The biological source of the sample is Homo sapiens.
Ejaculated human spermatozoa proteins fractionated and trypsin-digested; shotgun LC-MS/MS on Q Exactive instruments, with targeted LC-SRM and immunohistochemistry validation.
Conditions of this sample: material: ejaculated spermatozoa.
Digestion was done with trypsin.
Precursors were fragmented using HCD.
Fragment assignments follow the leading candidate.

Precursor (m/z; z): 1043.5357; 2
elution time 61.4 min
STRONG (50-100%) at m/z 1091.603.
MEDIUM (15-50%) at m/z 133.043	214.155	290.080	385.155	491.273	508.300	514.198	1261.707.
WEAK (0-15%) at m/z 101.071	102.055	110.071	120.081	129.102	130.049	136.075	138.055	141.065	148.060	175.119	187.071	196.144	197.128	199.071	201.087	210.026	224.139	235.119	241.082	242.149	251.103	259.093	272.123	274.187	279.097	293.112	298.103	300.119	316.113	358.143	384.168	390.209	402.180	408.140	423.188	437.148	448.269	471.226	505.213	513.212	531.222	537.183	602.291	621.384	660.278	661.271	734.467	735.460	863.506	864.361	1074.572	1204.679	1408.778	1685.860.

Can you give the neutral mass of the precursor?
The neutral mass is 2085.057 Da, from (m/z − 1.00728) × 2.

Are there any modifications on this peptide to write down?
Yes, report carbamidomethylation on C3.

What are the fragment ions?
a1 = 101.071, imm. E = 102.055, imm. H = 110.071, imm. F = 120.081, imm. C(cam) = 133.043, y1 = 175.119, a2 = 214.155, b2-H2O = 224.139, int PH = 235.119, b2 = 242.149, y2 = 274.187, int C[Carbamidomethyl]E = 290.080, int PME = 358.143, b3-H2O = 384.168, b3-NH3 = 385.155, b3 = 402.180, int C[Carbamidomethyl]EF = 437.148, int IPME = 471.226, y4-NH3 = 491.273, y4 = 508.300, b4-H2O = 513.212, b4-NH3 = 514.198, b4 = 531.222, y5 = 621.384, b5-H2O = 660.278, b5-NH3 = 661.271, y6 = 734.467, y7 = 863.506, b7-H2O = 864.361, y9-NH3 = 1074.572, y9 = 1091.603, y10 = 1204.679, y11 = 1261.707, y12 = 1408.778

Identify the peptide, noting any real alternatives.
QLC[Carbamidomethyl]EFFGIPMEILPHVR
Confidence in the match: 99%

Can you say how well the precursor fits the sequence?
Using the theoretical m/z of 1043.5343, one obtains an error of +1.4 ppm.

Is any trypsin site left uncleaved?
The peptide contains none.